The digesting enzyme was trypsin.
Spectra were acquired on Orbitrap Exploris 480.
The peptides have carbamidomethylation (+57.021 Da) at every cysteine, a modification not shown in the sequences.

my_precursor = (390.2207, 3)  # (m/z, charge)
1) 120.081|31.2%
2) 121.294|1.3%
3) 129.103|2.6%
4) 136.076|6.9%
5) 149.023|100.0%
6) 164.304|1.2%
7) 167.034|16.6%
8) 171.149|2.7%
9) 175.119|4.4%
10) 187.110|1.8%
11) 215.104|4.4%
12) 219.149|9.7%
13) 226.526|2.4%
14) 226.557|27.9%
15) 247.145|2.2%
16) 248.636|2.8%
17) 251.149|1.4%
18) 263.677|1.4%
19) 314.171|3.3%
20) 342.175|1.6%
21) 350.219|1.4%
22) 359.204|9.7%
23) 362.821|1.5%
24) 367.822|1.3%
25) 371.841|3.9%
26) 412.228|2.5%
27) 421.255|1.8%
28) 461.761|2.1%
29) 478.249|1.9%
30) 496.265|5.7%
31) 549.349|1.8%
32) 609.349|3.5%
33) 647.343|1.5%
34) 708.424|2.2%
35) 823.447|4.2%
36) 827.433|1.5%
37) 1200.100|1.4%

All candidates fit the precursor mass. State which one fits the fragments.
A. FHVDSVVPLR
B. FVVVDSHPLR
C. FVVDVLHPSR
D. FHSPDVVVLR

C, sequence FVVDVLHPSR. Compare the matched b and y ions: 1 for A, 7 for B, 10 for C and 1 for D.

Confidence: 99%
Peak labels: immonium F (120.081), y1 (175.119), a2 (219.149), b2 (247.145), y4++ (248.636), int VVD (314.171), y3-NH3 (342.175), int VLH (350.219), y3 (359.204), y7++ (412.228), y8++ (461.761), y4-H2O (478.249), y4 (496.265), y5 (609.349), y6 (708.424), y7 (823.447)